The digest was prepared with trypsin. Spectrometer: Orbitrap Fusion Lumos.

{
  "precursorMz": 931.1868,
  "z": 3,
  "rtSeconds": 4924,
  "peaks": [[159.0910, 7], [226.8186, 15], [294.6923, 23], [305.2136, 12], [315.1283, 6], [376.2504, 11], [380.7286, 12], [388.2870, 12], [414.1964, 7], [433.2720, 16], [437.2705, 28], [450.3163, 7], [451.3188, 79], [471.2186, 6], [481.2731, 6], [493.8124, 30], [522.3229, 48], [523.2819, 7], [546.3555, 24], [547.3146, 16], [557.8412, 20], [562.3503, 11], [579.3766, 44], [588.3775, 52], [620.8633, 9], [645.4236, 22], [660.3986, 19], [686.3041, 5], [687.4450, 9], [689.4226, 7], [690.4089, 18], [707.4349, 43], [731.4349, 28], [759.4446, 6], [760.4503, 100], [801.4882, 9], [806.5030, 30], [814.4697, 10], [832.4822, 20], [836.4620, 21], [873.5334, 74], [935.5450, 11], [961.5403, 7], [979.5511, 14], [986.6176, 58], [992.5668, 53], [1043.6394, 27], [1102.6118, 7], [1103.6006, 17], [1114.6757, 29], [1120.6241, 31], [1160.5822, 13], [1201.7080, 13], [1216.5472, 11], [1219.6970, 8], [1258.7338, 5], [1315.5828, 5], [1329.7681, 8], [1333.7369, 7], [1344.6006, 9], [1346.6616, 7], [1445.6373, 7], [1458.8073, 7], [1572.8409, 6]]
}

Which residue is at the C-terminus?
Residue: lysine (K).

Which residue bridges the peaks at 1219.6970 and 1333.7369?
The match is asparagine (N): gap 114.0399, residue mass 114.0429.

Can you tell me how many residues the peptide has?
The peptide has 22 residues.

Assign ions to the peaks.
451.32,y1 +K[TMTpro]
579.38,y2 +Q
707.43,y3 +Q
806.50,y4 +V
935.55,y5 +E
992.57,y6 +G
1120.62,y7 +Q
1219.70,y8 +V
1333.74,y9 +N
376.25,b1 +[TMTpro]-A
433.27,b2 +G
546.36,b3 +L
645.42,b4 +V
760.45,b5 +D
873.53,b6 +I
986.62,b7 +L
1043.64,b8 +G
1114.68,b9 +A
1201.71,b10 +S
1258.73,b11 +G
1329.77,b12 +A
1458.81,b13 +E
1572.84,b14 +N
562.35,y2-NH3
689.42,y3-H2O
690.41,y3-NH3
1102.61,y7-H2O
1103.60,y7-NH3
315.13,int(AEN)
414.20,int(AENV)
471.22,int(ENVQ)
305.21,tag ion

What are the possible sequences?
[TMTpro]-AGLVDILGASGAENVQGEVQQK[TMTpro] (confident)